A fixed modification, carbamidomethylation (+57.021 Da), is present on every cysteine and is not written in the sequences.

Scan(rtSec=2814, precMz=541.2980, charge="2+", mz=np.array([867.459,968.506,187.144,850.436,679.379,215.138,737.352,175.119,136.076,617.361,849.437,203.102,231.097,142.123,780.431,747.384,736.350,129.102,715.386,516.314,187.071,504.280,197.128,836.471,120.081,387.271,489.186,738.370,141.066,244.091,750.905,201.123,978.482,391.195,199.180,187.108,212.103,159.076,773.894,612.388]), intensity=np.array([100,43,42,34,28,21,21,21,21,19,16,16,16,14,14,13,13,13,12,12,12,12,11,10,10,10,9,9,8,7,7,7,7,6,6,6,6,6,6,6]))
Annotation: 136.076 immonium Y; 175.119 y1; 187.144 a2; 197.128 b2-H2O; 215.138 b2; 387.271 y3; 516.314 y4; 679.379 y5; 780.431 y6; 850.436 y7-NH3; 867.459 y7; 968.506 y8
Sequence: ITSTYEVIR - 99%
Modifications: none
Calculated monoisotopic mass: 1080.5815 Da
Explained intensity: 55%
Cleavages seen: 7 of 8
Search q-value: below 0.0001
Species: Mus musculus
Stretches of unproven order: V7-I8

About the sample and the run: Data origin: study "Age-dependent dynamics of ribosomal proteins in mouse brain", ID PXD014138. The sample derives from Mus musculus. The sample: strain: CD-1 IGS. Proteolytic enzyme: trypsin. What were the spectra measured on? Orbitrap Fusion.